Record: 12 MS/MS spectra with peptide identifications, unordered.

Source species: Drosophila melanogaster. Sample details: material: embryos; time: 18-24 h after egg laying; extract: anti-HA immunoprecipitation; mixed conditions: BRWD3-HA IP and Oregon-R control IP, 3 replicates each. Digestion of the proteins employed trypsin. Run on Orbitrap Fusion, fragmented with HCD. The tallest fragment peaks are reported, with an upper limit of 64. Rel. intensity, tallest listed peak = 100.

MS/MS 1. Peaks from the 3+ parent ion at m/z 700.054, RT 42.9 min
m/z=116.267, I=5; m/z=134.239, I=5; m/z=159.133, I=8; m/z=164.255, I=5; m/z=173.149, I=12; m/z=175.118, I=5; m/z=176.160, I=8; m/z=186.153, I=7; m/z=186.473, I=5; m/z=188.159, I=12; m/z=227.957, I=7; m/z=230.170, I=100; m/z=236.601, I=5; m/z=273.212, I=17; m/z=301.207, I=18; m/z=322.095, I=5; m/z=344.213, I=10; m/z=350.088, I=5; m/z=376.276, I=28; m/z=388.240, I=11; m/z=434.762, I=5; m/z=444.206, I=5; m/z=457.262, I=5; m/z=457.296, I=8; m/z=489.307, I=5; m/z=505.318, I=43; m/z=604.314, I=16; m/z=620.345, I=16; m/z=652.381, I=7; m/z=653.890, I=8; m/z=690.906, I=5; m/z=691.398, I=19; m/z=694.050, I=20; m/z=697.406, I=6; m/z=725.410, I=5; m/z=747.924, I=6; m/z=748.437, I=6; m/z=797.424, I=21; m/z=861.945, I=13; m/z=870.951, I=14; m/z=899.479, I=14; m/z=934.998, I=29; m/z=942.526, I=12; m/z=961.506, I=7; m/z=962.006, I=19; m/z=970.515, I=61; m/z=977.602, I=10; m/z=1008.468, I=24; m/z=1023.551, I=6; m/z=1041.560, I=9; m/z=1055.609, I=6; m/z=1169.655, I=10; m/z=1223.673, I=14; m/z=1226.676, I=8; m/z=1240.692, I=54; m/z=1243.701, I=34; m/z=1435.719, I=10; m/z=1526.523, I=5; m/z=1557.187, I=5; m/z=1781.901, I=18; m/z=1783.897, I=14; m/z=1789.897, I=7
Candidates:
- [+229.1629]-ASSETSSEIK[+229.1629]DEK[+229.1629] (prob. 0.99)
PTMs: a TMT 6/10/11-plex tag on the N-terminus, a TMT 6/10/11-plex tag on K10 and a TMT 6/10/11-plex tag on K13
Molecular formula: C80[13C]12H155N18[15N]3O33
Explained intensity: 43%
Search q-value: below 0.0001
Species: Drosophila melanogaster
Residues the ladder does not order: S3-E4, S7-E8
Ion assignments: whole tag (230.170), y(2) (505.318), y(1) (376.276), b(8) (1008.468), b(11)^2 (797.424), precursor-18^3 (694.050), b(1) (301.207), a(1) (273.212), b(4) (604.314), y(3) (620.345), y(12)^2 (899.479), b(12)^2 (861.945), b(2) (388.240), y(4) (977.602), y(7)^2 (653.890), y(8)^2 (697.406), y(9)^2 (747.924), y(4)^2 (489.307), b(3)-18 (457.262)

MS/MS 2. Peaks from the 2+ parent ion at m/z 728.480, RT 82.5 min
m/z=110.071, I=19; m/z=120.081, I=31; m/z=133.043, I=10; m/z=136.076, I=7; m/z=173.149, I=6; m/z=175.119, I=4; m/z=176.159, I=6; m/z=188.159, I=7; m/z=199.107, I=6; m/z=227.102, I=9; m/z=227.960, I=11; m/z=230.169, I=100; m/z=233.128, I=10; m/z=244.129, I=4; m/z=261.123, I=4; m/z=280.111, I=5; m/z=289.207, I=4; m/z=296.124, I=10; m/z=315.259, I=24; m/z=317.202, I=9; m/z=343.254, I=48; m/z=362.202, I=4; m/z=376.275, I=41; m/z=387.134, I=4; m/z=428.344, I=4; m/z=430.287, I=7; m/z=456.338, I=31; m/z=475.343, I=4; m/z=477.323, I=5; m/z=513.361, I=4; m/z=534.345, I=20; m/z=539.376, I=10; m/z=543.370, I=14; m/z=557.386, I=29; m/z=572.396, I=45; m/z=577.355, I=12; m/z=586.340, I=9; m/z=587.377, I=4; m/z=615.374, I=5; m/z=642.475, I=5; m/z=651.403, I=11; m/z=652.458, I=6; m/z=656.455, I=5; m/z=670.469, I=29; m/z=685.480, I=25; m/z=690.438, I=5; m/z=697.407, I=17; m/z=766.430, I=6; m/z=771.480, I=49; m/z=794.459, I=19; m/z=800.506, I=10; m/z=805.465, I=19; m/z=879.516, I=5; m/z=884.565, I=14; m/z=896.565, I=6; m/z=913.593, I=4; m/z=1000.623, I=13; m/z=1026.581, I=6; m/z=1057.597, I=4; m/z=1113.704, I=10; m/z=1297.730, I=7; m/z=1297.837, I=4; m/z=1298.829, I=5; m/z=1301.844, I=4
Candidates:
- [+229.1629]-IISLDLPVK[+229.1629] (prob. 0.99)
PTMs: a TMT 6/10/11-plex tag on the N-terminus and a TMT 6/10/11-plex tag on K9
Molecular formula: C63[13C]8H124N12[15N]2O17
Explained intensity: 51%
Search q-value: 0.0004
Species: Drosophila melanogaster
Residues the ladder does not order: none
Ion assignments: whole tag (230.169), b(5) (771.480), b(1) (343.254), y(3) (572.396), y(1) (376.275), b(2) (456.338), y(4) (685.480), a(1) (315.259), b(3) (543.370), b(6) (884.565), y(7) (1000.623), y(5) (800.506), y(8) (1113.704), y(6)-17 (896.565), b(4) (656.455), a(2) (428.344), y(6) (913.593), y(2) (475.343)

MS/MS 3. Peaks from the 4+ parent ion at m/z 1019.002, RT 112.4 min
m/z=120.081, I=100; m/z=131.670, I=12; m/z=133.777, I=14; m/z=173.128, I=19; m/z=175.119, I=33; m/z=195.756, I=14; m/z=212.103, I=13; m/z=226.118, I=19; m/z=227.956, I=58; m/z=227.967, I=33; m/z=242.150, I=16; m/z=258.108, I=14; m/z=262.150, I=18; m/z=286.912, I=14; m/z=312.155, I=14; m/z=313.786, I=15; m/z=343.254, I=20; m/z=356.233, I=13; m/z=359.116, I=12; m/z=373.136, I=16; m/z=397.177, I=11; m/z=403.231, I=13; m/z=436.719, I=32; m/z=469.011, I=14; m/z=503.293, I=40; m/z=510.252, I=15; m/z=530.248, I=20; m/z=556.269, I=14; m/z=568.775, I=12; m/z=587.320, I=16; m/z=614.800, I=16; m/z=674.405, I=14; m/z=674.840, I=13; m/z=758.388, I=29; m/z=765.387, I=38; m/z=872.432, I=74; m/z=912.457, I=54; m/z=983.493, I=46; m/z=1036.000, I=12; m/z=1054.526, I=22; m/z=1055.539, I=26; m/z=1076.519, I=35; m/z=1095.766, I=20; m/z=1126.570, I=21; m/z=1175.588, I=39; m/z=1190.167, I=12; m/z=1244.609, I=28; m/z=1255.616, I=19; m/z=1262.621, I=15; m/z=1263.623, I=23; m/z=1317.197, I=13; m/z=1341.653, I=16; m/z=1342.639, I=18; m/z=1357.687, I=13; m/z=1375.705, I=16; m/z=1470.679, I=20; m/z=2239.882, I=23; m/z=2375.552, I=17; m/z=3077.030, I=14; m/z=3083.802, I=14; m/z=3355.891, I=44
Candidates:
- [+229.1629]-IEDGNNFGVSIQEDTLAEIQTVESEAAAFFDQISR (prob. 0.99)
PTMs: a TMT 6/10/11-plex tag on the N-terminus
Molecular formula: C174[13C]4H275N44[15N]O64
Explained intensity: 52%
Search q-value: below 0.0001
Species: Drosophila melanogaster
Residues the ladder does not order: E2-D3, G4-N5, F7-G8, Q12-V22, S24-A26, F30-D31, Q32-I33
Ion assignments: imm(F) (120.081), b(6) (872.432), y(7) (912.457), y(8) (983.493), y(4) (503.293), b(9) (1175.588), y(6) (765.387), b(8) (1076.519), y(1) (175.119), b(5) (758.388), b(10)-18 (1244.609), b(10) 13C (1263.623), y(9) (1054.526), b(1) (343.254), y(13) (1470.679), y(2) (262.150), b(11) (1375.705), y(12) (1341.653), b(3) (587.320), internal QED (373.136), internal IQ (242.150), b(10) (1262.621), internal QE (258.108), b(11)-18 (1357.687)

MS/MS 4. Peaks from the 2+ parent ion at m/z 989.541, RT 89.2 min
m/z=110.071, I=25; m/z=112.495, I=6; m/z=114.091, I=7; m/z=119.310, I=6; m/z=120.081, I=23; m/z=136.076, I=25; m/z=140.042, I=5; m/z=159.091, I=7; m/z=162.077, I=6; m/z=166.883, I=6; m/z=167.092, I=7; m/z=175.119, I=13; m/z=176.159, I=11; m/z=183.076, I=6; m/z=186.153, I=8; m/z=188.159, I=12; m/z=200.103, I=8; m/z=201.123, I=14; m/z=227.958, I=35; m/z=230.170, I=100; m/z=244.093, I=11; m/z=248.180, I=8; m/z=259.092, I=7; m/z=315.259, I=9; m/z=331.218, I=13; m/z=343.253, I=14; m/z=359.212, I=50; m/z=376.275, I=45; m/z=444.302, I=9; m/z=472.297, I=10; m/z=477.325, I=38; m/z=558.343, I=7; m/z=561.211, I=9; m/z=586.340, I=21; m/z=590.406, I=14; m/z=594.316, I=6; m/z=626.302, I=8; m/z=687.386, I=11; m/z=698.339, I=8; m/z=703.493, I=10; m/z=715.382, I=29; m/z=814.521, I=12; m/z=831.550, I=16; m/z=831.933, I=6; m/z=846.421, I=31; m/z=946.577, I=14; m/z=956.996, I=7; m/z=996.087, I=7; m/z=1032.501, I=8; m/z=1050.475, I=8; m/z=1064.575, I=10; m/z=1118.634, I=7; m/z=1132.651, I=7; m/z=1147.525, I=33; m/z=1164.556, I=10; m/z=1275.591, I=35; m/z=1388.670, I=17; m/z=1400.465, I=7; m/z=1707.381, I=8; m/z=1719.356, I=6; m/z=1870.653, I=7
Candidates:
- [+229.1629]-EINEMWDQIITK[+229.1629] (prob. 0.99)
PTMs: a TMT 6/10/11-plex tag on the N-terminus and a TMT 6/10/11-plex tag on K12
Molecular formula: C83[13C]8H146N18[15N]2O26S
Explained intensity: 61%
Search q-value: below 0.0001
Species: Drosophila melanogaster
Residues the ladder does not order: none
Ion assignments: whole tag (230.170), b(1) (359.212), y(1) (376.275), y(2) (477.325), b(8) (1275.591), b(7) (1147.525), b(5) (846.421), b(4) (715.382), b(3) (586.340), b(9) (1388.670), y(5) (831.550), y(6) (946.577), y(3) (590.406), a(1) (331.218), y(5)-17 (814.521), a(4) (687.386), internal NE (244.093), b(2) (472.297), y(4) (703.493), a(2) (444.302), internal NEMW (561.211), b(6) (1032.501), y(7) (1132.651), imm(W) (159.091), a(3) (558.343)

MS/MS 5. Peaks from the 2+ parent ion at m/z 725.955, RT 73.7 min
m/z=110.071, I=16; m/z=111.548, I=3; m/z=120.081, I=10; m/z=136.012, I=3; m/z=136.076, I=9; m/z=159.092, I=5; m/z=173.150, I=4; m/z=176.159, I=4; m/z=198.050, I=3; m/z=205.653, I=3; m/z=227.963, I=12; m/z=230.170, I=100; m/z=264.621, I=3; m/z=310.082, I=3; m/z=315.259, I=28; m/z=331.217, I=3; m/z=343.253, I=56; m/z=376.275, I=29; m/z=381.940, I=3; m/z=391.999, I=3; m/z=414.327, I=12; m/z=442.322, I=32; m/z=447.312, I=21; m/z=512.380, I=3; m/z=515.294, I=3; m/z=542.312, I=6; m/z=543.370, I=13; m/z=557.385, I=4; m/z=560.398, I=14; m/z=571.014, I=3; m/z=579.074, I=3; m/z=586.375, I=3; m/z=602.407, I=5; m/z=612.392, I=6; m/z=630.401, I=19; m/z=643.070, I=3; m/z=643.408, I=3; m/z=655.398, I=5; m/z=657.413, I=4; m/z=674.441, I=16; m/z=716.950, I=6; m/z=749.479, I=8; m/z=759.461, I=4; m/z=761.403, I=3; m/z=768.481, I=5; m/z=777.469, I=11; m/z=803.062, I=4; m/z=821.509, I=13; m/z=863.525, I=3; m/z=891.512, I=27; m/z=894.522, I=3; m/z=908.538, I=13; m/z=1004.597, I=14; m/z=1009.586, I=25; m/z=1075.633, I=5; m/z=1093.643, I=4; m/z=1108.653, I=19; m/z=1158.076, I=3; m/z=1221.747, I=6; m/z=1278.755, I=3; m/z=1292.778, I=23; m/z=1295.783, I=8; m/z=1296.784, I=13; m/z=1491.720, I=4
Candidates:
- [+229.1629]-LVTSFNLAK[+229.1629] (prob. 0.99)
PTMs: a TMT 6/10/11-plex tag on the N-terminus and a TMT 6/10/11-plex tag on K9
Molecular formula: C62[13C]8H117N13[15N]2O17
Explained intensity: 72%
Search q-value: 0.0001
Species: Drosophila melanogaster
Residues the ladder does not order: none
Ion assignments: whole tag (230.170), b(1) (343.253), b(2) (442.322), y(1) (376.275), a(1) (315.259), b(6) (891.512), y(7) (1009.586), y(2) (447.312), y(8) (1108.653), b(4) (630.401), y(4) (674.441), b(7) (1004.597), y(3) (560.398), y(5) (821.509), y(6) (908.538), b(3) (543.370), a(2) (414.327), b(5) (777.469), imm(F) (120.081), a(5) (749.479), b(4)-18 (612.392), precursor-18^2 (716.950), b(8) (1075.633), a(4) (602.407), b(5)-18 (759.461), y(4)-17 (657.413)

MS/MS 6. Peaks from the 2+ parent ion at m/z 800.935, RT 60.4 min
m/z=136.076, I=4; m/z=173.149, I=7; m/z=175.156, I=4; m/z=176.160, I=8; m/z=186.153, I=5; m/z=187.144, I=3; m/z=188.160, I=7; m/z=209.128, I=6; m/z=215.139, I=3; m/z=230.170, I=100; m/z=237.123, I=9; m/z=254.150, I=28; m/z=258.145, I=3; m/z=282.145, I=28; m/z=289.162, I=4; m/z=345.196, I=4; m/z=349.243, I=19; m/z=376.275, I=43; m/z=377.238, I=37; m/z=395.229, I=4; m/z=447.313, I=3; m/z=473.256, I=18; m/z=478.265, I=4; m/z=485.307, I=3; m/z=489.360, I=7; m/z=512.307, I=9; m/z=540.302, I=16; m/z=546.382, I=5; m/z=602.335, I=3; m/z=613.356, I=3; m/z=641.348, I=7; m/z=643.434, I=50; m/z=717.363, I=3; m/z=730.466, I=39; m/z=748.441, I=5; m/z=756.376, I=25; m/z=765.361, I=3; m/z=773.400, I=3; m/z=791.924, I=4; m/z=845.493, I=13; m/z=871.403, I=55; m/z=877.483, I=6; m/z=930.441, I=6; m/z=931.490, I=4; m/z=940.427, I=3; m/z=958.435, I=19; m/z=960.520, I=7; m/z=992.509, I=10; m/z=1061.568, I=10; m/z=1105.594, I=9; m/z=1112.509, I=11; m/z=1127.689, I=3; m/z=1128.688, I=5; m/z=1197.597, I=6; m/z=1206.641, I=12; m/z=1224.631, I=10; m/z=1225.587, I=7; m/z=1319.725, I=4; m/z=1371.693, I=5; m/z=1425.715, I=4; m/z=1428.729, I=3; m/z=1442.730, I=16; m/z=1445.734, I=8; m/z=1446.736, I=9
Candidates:
- [+229.1629]-FYTDDSPGIK[+229.1629] (prob. 0.99)
PTMs: a TMT 6/10/11-plex tag on the N-terminus and a TMT 6/10/11-plex tag on K10
Molecular formula: C68[13C]8H115N13[15N]2O22
Explained intensity: 66%
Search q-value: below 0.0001
Species: Drosophila melanogaster
Residues the ladder does not order: none
Ion assignments: whole tag (230.170), b(5) (871.403), y(4) (643.434), y(1) (376.275), y(5) (730.466), b(1) (377.238), b(4) (756.376), a(1) (349.243), b(6) (958.435), b(2) (540.302), y(6) (845.493), b(8) (1112.509), y(8) (1061.568), y(9) (1224.631), a(2) (512.307), y(7) (960.520), b(3) (641.348), y(2) (489.360), b(9) (1225.587), a(6) (930.441), a(9) (1197.597), y(3) (546.382), imm(Y) (136.076), precursor-18^2 (791.924), a(3) (613.356), b(6)-18 (940.427)

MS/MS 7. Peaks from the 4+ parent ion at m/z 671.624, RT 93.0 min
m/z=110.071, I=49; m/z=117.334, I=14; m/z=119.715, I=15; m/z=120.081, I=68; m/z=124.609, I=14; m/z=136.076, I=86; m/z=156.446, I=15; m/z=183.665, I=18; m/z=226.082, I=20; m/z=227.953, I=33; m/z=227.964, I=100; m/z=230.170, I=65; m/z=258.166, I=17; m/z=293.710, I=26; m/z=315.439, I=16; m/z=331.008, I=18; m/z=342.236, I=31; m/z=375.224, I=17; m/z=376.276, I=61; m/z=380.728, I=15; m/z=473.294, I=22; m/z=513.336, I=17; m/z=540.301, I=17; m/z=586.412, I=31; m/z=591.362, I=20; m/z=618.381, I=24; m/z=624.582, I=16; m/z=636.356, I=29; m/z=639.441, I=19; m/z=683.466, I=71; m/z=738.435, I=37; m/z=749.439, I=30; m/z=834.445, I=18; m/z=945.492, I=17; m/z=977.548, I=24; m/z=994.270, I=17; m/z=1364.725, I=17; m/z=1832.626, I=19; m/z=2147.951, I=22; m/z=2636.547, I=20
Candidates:
- [+229.1629]-AATYLLDYYLVNQNEPPIK[+229.1629] (prob. 0.90)
PTMs: a TMT 6/10/11-plex tag on the N-terminus and a TMT 6/10/11-plex tag on K19
Molecular formula: C120[13C]8H197N25[15N]2O35
Explained intensity: 40%
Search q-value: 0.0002
Species: Drosophila melanogaster
Residues the ladder does not order: A1-T3, L6-D7, Y8-E15, P17-I18
Ion assignments: imm(Y) (136.076), y(4) (683.466), whole tag (230.170), y(1) (376.276), y(4)^2 (342.236), y(3) (586.412), b(5) (749.439), b(4) (636.356), y(3)^2 (293.710), b(7) (977.548), b(3) (473.294)

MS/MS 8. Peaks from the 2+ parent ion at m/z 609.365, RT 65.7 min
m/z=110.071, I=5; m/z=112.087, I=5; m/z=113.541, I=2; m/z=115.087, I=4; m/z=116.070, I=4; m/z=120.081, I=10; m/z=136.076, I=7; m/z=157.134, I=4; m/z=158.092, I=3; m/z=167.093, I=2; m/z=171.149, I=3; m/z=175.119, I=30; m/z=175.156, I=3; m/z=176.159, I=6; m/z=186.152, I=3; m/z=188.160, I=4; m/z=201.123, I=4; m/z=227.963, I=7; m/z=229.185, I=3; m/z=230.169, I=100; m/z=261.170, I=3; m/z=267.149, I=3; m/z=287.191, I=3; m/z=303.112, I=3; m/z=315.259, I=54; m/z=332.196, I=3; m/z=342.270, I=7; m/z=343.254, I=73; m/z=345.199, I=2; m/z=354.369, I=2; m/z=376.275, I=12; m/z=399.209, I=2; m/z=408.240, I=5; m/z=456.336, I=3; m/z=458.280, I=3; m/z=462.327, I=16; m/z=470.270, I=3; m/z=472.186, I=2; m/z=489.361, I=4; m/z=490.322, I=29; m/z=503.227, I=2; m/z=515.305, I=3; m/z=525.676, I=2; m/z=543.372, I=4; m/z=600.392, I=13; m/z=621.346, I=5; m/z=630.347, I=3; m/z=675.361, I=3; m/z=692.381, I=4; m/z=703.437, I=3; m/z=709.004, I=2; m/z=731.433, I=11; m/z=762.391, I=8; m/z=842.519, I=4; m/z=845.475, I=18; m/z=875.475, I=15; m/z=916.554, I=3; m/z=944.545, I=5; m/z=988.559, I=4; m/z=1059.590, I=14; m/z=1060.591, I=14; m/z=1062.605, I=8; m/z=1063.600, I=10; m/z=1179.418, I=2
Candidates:
- [+229.1629]-ILSGMNVVR (prob. 0.99)
PTMs: a TMT 6/10/11-plex tag on the N-terminus
Molecular formula: C50[13C]4H97N14[15N]O14S
Explained intensity: 60%
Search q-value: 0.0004
Residues the ladder does not order: none
Ion assignments: whole tag (230.169), b(1) (343.254), a(1) (315.259), y(1) (175.119), b(6) (845.475), y(8) (875.475), b(4) (600.392), b(5) (731.433), y(7) (762.391), imm(R-17) (112.087), b(7) (944.545), internal LS (201.123), b(3) (543.372), y(1)-17 (158.092), y(6) (675.361), y(4)-17 (470.270), a(5) (703.437), internal GMN (303.112), b(2) (456.336), a(7) (916.554)

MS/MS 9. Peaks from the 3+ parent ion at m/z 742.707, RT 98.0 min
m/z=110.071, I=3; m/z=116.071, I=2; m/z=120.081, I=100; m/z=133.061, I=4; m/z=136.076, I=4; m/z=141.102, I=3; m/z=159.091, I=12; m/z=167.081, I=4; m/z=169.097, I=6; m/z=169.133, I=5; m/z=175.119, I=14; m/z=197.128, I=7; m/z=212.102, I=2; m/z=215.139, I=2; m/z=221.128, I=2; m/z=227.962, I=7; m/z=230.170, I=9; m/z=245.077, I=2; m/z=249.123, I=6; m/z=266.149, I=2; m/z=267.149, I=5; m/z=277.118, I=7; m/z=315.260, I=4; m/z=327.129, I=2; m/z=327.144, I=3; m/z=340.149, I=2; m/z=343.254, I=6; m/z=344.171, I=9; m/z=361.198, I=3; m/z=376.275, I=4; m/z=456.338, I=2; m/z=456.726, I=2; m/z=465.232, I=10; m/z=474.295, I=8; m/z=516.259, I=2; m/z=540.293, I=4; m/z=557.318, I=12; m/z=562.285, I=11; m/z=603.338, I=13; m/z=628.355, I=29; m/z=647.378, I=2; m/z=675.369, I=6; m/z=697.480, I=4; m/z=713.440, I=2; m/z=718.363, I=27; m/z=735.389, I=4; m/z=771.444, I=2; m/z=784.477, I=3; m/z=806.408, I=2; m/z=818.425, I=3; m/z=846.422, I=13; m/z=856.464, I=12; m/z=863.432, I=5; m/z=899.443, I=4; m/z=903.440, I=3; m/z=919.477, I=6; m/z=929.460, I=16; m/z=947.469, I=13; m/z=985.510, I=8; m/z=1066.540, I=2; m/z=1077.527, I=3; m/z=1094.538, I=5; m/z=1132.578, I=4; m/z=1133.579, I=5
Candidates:
- [+229.1629]-IMEDQTFFELDAPVWR (prob. 0.99)
PTMs: a TMT 6/10/11-plex tag on the N-terminus
Molecular formula: C100[13C]4H153N22[15N]O29S
Explained intensity: 77%
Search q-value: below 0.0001
Species: Drosophila melanogaster
Residues the ladder does not order: L10-D11, P13-V14
Ion assignments: imm(F) (120.081), y(5) (628.355), b(4) (718.363), b(6)-18 (929.460), y(1) (175.119), b(5) (846.422), b(6) (947.469), b(3) (603.338), y(4) (557.318), y(7) (856.464), imm(W) (159.091), y(2)-17 (344.171), whole tag (230.170), b(2) (474.295), y(8) (985.510), internal FE (277.118), internal PV (197.128), internal TF (249.123), b(1) (343.254), a(6) (919.477), internal AP (169.097), y(9) 13C (1133.579), internal PV-28 (169.133), b(7) (1094.538), y(9) (1132.578), y(4)-17 (540.293), a(1) (315.260), y(2) (361.198), a(5) (818.425), internal AP-28 (141.102), internal ED (245.077), a(7) (1066.540), internal TF-28 (221.128)

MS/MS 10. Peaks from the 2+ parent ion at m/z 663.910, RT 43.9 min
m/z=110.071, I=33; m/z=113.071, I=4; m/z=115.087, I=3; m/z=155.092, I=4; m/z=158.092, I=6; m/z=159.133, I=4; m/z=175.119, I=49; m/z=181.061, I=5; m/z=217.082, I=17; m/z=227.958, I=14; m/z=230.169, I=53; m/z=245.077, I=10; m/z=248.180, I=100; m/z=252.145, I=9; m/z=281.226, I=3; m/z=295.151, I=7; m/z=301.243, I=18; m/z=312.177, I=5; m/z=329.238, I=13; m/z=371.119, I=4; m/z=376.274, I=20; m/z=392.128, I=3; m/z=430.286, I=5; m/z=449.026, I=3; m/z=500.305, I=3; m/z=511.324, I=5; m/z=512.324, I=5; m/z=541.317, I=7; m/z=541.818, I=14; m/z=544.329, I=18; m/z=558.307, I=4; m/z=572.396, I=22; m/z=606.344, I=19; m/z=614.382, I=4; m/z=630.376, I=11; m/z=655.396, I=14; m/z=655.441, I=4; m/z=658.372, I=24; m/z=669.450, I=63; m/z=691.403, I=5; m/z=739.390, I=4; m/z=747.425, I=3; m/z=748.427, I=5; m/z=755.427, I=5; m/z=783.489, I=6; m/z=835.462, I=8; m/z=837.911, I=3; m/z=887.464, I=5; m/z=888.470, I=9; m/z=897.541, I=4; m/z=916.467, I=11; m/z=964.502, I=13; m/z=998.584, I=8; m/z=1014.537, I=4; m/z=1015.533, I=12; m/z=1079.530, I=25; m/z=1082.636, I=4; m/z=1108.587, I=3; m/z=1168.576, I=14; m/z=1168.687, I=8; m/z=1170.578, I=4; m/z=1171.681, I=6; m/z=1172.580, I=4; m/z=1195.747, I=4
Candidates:
- [+229.1629]-VTNNPPVK[+229.1629] (prob. 0.99)
PTMs: a TMT 6/10/11-plex tag on the N-terminus and a TMT 6/10/11-plex tag on K8
Molecular formula: C54[13C]8H105N13[15N]2O16
Explained intensity: 36%
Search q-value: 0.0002
Residues the ladder does not order: P6-V7
Ion assignments: y(4) (669.450), whole tag (230.169), b(4) (658.372), y(3) (572.396), y(1) (376.274), b(3) (544.329), a(1) (301.243), precursor-17^2 (655.396), b(1) (329.238), a(4) (630.376), y(7) (998.584), y(5) (783.489), b(2) (430.286), b(5) (755.427), y(6) (897.541)

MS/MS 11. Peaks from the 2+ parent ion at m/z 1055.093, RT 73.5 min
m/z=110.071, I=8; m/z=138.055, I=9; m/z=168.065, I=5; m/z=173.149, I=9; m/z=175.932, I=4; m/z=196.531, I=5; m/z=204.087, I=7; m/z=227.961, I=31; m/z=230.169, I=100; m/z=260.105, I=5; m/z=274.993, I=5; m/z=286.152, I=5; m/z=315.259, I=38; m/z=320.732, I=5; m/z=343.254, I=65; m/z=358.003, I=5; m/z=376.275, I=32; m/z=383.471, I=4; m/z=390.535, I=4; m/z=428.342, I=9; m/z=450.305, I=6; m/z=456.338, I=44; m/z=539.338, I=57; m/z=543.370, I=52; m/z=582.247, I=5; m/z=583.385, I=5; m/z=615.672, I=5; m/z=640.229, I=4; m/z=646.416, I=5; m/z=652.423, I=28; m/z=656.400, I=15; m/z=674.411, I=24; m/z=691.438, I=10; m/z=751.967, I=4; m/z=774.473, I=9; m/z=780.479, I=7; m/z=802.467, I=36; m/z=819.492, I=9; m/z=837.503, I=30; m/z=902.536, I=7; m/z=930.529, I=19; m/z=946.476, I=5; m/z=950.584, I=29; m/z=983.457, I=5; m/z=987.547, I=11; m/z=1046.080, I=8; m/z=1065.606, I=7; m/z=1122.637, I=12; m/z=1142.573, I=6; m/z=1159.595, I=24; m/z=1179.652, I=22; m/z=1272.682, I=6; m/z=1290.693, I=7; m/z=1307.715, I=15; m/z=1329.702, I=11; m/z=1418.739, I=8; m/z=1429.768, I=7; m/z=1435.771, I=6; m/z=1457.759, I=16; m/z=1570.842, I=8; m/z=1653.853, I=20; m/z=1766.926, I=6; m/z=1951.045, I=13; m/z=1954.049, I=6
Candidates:
- [+229.1629]-IISMQQGGDLGQIYK[+229.1629] (prob. 0.99)
PTMs: a TMT 6/10/11-plex tag on the N-terminus and a TMT 6/10/11-plex tag on K15
Molecular formula: C88[13C]8H159N21[15N]2O27S
Explained intensity: 82%
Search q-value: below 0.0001
Species: Drosophila melanogaster
Residues the ladder does not order: none
Ion assignments: whole tag (230.169), b(1) (343.254), y(2) (539.338), b(3) (543.370), b(2) (456.338), a(1) (315.259), b(5) (802.467), y(1) (376.275), y(5) (837.503), y(6) (950.584), y(3) (652.423), b(4) (674.411), b(9) (1159.595), y(9) (1179.652), y(13) (1653.853), b(6) (930.529), b(12) (1457.759), b(4)-18 (656.400), y(10) (1307.715), y(8) (1122.637), b(7) (987.547), b(11) (1329.702), a(5) (774.473), a(2) (428.342), b(13) (1570.842), precursor-18^2 (1046.080), y(11)-17 (1418.739), a(12) (1429.768), a(6) (902.536), y(7) (1065.606), y(10)-17 (1290.693), y(4) (780.479), y(14) (1766.926), b(10) (1272.682), y(11) (1435.771), b(9)-17 (1142.573), a(4) (646.416), internal MQ (260.105)

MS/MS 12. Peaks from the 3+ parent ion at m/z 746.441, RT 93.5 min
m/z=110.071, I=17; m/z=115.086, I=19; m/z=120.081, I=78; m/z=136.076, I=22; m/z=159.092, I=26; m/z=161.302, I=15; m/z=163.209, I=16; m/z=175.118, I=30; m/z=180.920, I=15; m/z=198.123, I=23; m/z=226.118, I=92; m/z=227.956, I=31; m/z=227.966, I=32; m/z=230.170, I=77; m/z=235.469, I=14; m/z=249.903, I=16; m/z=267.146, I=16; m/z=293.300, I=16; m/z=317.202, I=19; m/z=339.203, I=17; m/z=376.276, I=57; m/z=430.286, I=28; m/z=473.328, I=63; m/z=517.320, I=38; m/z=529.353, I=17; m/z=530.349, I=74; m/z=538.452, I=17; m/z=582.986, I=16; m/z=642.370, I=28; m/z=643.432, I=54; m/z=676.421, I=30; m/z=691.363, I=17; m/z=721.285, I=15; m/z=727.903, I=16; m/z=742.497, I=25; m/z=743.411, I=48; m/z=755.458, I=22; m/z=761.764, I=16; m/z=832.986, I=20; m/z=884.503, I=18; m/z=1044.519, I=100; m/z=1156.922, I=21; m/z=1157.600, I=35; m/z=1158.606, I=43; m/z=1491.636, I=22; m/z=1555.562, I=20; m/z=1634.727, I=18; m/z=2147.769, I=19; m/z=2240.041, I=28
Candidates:
- [+229.1629]-SISPEWDLPQLVLGPK[+229.1629] (prob. 0.90)
PTMs: a TMT 6/10/11-plex tag on the N-terminus and a TMT 6/10/11-plex tag on K16
Molecular formula: C99[13C]8H171N21[15N]2O28
Explained intensity: 46%
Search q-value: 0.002
Residues the ladder does not order: P4-E5, W6-D7, P9-L11
Ion assignments: b(7) (1044.519), whole tag (230.170), y(3) (530.349), y(2) (473.328), y(1) (376.276), y(4) (643.432), b(5) (743.411), b(8) 13C (1158.606), b(3) (517.320), b(8) (1157.600), b(2) (430.286), imm(W) (159.092), y(5) (742.497), b(1) (317.202), internal LPQ (339.203)